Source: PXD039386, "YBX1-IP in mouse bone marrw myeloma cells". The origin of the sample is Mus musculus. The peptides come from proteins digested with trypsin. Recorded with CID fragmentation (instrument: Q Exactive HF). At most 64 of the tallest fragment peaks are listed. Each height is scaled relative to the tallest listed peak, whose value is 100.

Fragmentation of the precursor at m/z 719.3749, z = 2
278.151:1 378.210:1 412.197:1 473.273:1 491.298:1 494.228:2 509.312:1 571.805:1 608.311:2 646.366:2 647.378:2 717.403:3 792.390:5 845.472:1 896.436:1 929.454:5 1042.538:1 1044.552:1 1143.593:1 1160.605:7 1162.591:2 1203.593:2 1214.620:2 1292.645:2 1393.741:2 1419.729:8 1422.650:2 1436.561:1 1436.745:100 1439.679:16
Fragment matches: none
Sequences that fit: unknown
Observed mass: 1436.735 Da